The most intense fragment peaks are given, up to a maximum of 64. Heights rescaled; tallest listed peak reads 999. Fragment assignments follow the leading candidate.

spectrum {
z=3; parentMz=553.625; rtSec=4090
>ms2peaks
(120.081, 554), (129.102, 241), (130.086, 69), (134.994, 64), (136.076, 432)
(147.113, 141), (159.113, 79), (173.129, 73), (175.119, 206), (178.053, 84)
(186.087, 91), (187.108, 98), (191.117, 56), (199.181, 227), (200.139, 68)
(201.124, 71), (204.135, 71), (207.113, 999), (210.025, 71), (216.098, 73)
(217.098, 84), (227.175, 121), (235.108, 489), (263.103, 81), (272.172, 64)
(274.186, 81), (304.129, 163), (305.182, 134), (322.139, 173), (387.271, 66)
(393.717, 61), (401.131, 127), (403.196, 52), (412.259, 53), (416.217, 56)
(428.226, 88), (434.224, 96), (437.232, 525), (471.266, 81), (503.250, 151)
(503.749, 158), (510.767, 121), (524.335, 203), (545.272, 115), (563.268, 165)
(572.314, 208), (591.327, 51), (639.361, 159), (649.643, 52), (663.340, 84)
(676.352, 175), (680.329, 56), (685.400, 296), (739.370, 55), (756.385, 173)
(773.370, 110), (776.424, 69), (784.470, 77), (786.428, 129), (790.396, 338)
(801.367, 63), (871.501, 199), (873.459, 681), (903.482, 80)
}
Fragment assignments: y_1 +K 147.113, y_2 +G 204.135, y_3 +T 305.182, y_4 +E 434.224, y_5 +E 563.268, y_6 +L 676.352, y_7 +N 790.396, y_8 +I 903.482, b_2 +IL 227.175, b_4 +GQ 412.259, b_7 +ETN 756.385, y_1-H2O 129.102, y_1-NH3 130.086, y_2-NH3 187.108, y_4-H2O 416.217, y_7-NH3 773.370, b_7-NH3 739.370, a_2 199.181
Ranking:
- ILGQETNINLEETGK - very high, 99%
Intensity explained: 23%
Cleavages seen: 10 of 14
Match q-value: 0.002
Measured neutral mass: 1657.853 Da

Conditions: The study's record names Caenorhabditis briggsae and Pristionchus pacificus. Conditions of this sample: material: whole animals (gravid adults); genotype: wild type; treatment: IgG control (rabbit IgG); time: adult; extract: immunoprecipitation. The proteins had been digested by trypsin. Fragmentation was carried out by HCD, with Q Exactive Plus as the instrument.